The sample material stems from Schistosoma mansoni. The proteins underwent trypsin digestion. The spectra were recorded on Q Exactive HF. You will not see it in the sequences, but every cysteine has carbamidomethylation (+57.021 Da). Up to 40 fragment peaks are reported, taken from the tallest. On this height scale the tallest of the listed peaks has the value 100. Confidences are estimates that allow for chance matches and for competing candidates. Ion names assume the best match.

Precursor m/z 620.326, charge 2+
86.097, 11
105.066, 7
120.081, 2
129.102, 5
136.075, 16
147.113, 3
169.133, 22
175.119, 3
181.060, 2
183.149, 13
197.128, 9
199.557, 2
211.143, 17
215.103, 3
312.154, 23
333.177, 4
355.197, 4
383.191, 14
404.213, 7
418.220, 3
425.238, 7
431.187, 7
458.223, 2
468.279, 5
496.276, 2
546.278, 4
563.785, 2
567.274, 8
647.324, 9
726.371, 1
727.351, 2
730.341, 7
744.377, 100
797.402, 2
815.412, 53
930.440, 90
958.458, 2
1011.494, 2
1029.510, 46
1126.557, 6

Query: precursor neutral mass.
Subtract 1.00728 from the m/z and multiply the result by 2: 1238.637 Da.

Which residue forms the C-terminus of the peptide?
Residue: arginine (R).

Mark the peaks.
y1: 175.12
y3: 418.22
y5: 546.28
y6: 647.32
y7: 744.38
y8: 815.41
y9: 930.44
y10: 1029.51
y11: 1126.56
y11(2+): 563.79
b2: 211.14
b4: 425.24
b5: 496.28
y7-18: 726.37
y7-17: 727.35
y8-18: 797.40
y10-18: 1011.49
a2: 183.15
a5: 468.28
internal PV-28: 169.13
internal PV: 197.13
internal VD: 215.10
internal PVD: 312.15
internal PVDA: 383.19
imm. L/I: 86.10

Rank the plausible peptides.
LPVDAPTGAWGR - almost certain, 99%
Probable second peptide in the scan: SQVDKDVEDLYYAGEK/3 at m/z 620.29, with y1 147.11, y3 333.18, y4 404.21, y5 567.27, y6 730.34